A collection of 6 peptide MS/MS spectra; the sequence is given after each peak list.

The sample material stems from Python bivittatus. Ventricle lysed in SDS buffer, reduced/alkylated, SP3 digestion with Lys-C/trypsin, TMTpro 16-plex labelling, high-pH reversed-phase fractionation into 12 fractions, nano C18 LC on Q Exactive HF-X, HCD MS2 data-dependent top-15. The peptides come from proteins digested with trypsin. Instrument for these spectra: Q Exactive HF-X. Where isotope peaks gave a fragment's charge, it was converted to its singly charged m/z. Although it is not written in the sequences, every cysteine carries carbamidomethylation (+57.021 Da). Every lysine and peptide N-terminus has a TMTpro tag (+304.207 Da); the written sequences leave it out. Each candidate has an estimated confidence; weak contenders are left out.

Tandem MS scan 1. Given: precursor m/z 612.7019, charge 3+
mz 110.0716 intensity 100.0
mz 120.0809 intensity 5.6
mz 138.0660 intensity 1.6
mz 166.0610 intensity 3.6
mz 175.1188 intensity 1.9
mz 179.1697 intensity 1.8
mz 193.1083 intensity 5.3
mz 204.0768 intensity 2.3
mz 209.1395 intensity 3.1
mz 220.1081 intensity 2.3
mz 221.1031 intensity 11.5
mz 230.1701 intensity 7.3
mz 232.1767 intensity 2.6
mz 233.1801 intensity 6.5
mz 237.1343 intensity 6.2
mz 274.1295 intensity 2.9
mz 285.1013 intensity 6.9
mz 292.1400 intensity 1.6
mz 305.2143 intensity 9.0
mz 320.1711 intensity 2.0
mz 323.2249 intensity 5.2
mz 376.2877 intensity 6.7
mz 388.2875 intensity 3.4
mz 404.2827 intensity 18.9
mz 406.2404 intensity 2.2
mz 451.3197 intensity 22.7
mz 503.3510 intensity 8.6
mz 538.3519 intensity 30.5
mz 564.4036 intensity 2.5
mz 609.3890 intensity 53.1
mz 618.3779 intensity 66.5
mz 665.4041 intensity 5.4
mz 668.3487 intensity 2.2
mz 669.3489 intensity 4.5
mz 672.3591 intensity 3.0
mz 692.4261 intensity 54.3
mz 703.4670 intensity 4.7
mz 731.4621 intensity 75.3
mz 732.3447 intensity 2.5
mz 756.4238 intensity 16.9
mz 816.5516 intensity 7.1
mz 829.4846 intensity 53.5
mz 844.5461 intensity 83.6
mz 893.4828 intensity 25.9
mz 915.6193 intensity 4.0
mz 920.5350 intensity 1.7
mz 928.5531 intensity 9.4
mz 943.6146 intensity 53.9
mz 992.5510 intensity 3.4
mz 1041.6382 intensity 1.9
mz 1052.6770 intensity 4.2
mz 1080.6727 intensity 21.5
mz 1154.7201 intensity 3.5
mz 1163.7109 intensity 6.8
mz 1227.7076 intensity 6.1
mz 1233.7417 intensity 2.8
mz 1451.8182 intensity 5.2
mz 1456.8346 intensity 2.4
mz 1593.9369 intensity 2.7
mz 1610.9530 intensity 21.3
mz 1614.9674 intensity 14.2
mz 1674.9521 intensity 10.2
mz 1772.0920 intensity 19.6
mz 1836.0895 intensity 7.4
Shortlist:
1) VVDLLVHM[+15.9949]ASK (secure)
Elemental formula: C70[13C]14H144N16[15N]4O22S
Species: Python bivittatus
Observed mass: 1835.084 Da
Residues the ladder does not order: none
Fragment matches: 451.3197 y1; 538.3519 y2; 609.3890 y3; 756.4238 y4; 893.4828 y5; 992.5510 y6; 404.2827 b1; 503.3510 b2; 618.3779 b3; 731.4621 b4; 844.5461 b5; 943.6146 b6; 1080.6727 b7; 1227.7076 b8; 692.4261 y4-CH4SO; 829.4846 y5-CH4SO; 928.5531 y6-CH4SO; 1041.6382 y7-CH4SO; 1154.7201 y8-CH4SO; 1163.7109 b8-CH4SO; 376.2877 a1; 703.4670 a4; 816.5516 a5; 915.6193 a6; 1052.6770 a7; 1836.0895 precursor; 209.1395 internal-VH-CO; 237.1343 internal-VH; 285.1013 internal-HM[+15.9949]; 110.0716 imm(H); 305.2143 tag ion

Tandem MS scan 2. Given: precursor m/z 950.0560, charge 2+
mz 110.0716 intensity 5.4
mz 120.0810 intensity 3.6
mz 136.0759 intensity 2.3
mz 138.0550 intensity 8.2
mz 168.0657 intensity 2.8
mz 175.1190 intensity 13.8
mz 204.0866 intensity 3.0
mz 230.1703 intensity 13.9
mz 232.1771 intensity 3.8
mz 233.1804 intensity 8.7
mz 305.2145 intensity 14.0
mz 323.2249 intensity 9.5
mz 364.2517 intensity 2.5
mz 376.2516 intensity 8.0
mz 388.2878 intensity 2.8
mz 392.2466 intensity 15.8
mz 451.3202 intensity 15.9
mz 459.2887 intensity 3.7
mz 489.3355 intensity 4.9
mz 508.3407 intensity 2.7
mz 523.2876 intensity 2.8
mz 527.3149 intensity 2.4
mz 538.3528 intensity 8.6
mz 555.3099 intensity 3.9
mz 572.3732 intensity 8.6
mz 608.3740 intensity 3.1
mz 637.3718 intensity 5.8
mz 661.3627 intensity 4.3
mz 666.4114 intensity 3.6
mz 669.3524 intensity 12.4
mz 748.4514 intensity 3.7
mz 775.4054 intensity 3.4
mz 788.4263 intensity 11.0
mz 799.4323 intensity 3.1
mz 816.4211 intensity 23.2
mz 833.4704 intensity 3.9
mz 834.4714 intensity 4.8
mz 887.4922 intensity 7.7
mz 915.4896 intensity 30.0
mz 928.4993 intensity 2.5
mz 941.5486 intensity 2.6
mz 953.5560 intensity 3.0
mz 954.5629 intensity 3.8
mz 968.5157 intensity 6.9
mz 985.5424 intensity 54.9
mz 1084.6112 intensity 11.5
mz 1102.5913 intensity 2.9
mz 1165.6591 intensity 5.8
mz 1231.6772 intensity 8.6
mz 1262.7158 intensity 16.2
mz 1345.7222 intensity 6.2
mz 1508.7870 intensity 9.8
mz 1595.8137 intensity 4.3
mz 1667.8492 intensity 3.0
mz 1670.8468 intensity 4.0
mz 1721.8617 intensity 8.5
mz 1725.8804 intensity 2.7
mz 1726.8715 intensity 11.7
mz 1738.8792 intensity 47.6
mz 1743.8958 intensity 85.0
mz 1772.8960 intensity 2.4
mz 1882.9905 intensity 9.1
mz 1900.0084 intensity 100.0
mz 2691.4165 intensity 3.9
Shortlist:
1) ALTNEISSLQSK (probable)
Elemental formula: C70[13C]14H145N17[15N]4O27
Species: Python bivittatus
Observed mass: 1898.097 Da
Residues the ladder does not order: T3-E5, S7-L9
Fragment matches: 451.3202 y1; 538.3528 y2; 666.4114 y3; 953.5560 y6; 376.2516 b1; 489.3355 b2; 833.4704 b5; 572.3732 b3-H2O; 941.5486 precursor-NH3²⁺; 305.2145 tag ion

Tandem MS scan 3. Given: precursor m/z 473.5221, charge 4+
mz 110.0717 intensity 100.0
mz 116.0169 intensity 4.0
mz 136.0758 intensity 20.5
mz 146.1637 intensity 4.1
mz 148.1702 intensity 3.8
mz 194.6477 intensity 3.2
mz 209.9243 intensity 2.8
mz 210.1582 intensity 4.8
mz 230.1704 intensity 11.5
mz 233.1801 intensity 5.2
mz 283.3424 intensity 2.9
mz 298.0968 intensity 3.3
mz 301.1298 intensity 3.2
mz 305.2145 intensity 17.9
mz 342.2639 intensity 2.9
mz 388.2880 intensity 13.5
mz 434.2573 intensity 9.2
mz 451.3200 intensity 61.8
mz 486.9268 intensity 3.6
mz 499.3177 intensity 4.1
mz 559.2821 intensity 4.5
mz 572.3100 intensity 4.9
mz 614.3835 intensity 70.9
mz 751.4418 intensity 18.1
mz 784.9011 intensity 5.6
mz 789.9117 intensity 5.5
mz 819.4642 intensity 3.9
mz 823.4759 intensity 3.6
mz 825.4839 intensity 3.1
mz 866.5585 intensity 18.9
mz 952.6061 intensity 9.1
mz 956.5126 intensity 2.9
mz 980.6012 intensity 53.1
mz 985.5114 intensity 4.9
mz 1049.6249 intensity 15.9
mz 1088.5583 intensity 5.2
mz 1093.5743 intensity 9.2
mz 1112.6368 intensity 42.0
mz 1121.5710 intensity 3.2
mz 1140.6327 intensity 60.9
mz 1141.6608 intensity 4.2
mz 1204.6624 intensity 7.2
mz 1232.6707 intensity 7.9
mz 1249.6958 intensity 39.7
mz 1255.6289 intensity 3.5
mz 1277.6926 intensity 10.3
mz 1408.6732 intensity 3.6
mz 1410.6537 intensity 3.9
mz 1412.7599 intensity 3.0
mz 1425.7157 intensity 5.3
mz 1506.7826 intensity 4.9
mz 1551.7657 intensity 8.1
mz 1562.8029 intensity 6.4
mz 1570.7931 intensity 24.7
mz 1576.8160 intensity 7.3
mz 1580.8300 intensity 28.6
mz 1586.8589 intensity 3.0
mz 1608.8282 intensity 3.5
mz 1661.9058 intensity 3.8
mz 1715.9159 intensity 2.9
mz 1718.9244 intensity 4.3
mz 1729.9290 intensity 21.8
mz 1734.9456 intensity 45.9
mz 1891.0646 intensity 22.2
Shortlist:
1) EKNCHYK (secure)
Elemental formula: C65[13C]21H138N16[15N]6O22S
Species: Python bivittatus
Observed mass: 1890.059 Da
Residues the ladder does not order: none
Fragment matches: 451.3200 y1; 614.3835 y2; 751.4418 y3; 434.2573 b1; 866.5585 b2; 980.6012 b3; 1140.6327 b4; 1277.6926 b5; 952.6061 a3; 1112.6368 a4; 1249.6958 a5; 1891.0646 precursor; 298.0968 internal-CH; 301.1298 internal-HY; 110.0717 imm(H); 136.0758 imm(Y); 305.2145 tag ion

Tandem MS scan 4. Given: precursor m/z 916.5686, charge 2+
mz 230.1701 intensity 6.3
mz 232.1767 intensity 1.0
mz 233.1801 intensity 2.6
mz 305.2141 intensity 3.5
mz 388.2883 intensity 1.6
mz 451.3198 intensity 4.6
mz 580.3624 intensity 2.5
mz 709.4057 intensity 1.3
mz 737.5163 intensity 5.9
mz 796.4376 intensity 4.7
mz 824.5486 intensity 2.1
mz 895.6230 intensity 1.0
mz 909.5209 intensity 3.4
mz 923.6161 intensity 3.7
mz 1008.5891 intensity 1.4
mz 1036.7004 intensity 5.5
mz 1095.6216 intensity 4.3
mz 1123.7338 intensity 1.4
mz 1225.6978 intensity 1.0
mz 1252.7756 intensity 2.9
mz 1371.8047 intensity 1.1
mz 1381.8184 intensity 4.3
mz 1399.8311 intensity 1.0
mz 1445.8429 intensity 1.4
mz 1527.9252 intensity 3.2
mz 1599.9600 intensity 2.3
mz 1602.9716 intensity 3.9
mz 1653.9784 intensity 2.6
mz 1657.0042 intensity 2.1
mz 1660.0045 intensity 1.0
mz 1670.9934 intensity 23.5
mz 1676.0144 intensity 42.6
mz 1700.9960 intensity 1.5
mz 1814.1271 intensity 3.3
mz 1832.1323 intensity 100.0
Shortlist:
1) KSVLSEEK (secure)
Elemental formula: C63[13C]21H145N13[15N]6O24
Species: Python bivittatus
Observed mass: 1831.123 Da
Residues the ladder does not order: none
Fragment matches: 451.3198 y1; 580.3624 y2; 709.4057 y3; 796.4376 y4; 909.5209 y5; 1008.5891 y6; 1095.6216 y7; 737.5163 b1; 824.5486 b2; 923.6161 b3; 1036.7004 b4; 1123.7338 b5; 1252.7756 b6; 1381.8184 b7; 895.6230 a3; 1832.1323 precursor; 305.2141 tag ion

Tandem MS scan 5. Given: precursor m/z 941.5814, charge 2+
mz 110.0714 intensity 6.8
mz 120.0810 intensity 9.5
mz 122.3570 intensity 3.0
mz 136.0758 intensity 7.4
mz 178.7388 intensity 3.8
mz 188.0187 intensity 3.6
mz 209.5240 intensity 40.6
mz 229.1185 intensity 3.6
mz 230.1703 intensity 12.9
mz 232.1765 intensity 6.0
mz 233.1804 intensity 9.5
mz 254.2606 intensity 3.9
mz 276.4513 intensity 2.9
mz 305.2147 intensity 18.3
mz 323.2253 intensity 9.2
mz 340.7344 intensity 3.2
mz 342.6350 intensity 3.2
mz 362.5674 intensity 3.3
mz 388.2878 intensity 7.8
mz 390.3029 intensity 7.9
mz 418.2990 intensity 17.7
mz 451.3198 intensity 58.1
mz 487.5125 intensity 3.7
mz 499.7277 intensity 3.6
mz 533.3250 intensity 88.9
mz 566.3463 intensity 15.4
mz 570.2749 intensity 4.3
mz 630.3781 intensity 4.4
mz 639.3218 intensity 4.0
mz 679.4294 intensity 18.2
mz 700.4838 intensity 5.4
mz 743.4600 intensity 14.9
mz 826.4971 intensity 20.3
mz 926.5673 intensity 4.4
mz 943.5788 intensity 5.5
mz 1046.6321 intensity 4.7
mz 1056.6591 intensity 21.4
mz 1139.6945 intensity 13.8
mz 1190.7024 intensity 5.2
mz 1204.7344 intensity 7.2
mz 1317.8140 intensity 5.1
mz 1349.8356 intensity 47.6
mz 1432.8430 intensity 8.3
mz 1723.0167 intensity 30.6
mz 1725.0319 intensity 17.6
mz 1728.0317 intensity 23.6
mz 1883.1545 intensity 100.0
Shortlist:
1) LDPISLLFLDK (secure)
Elemental formula: C77[13C]14H150N14[15N]4O23
Species: Python bivittatus
Observed mass: 1881.148 Da
Residues the ladder does not order: S5-L6
Fragment matches: 451.3198 y1; 566.3463 y2; 679.4294 y3; 826.4971 y4; 1139.6945 y7; 1349.8356 y9; 418.2990 b1; 533.3250 b2; 630.3781 b3; 743.4600 b4; 943.5788 b6; 1056.6591 b7; 390.3029 a1; 229.1185 internal-LD; 120.0810 imm(F); 305.2147 tag ion

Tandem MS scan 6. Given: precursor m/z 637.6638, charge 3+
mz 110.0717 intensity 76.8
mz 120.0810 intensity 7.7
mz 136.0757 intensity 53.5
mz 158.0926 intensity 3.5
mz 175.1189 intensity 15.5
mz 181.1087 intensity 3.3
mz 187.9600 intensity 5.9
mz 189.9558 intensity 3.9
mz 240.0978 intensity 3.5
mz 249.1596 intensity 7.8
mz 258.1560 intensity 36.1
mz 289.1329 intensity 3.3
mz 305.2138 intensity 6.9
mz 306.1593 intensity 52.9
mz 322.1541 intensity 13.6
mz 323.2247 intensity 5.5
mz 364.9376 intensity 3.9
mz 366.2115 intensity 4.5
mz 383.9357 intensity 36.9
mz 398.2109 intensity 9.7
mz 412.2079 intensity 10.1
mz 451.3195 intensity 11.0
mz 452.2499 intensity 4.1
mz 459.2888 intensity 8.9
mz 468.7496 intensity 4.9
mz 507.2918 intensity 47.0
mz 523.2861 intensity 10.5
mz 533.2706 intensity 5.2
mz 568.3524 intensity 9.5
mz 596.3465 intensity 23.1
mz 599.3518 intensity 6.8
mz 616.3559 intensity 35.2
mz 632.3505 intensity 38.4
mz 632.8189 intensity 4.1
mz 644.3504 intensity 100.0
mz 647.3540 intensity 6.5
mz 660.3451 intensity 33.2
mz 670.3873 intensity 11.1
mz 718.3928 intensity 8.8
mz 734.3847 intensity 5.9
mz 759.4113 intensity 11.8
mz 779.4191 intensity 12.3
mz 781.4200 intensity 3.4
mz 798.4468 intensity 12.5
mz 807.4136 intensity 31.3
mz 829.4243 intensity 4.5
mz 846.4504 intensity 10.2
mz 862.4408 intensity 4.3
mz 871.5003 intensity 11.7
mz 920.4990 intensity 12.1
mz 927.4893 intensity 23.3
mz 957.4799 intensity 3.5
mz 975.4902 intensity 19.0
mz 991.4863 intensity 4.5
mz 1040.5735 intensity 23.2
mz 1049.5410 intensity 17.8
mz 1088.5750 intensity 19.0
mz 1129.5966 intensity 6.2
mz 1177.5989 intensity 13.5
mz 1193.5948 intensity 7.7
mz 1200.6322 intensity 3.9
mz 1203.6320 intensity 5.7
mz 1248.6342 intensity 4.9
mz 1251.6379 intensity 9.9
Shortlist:
1) M[+15.9949]AHYLEQALLDMR (secure)
Elemental formula: C77[13C]7H136N20[15N]2O24S2
Species: Python bivittatus
Observed mass: 1909.970 Da
Residues the ladder does not order: L9-D11
Fragment matches: 175.1189 y1; 306.1593 y2; 647.3540 y5; 718.3928 y6; 846.4504 y7; 975.4902 y8; 1088.5750 y9; 1251.6379 y10; 452.2499 b1; 523.2861 b2; 660.3451 b3; 412.2079 b4²⁺; 468.7496 b5²⁺; 533.2706 b6²⁺; 1193.5948 b7; 632.8189 b8²⁺; 158.0926 y1-NH3; 289.1329 y2-NH3; 829.4243 y7-NH3; 957.4799 y8-H2O; 459.2888 b2-CH4SO; 596.3465 b3-CH4SO; 759.4113 b4-CH4SO; 1129.5966 b7-CH4SO; 1200.6322 b8-CH4SO; 632.3505 a3; 110.0717 imm(H); 136.0757 imm(Y); 305.2138 tag ion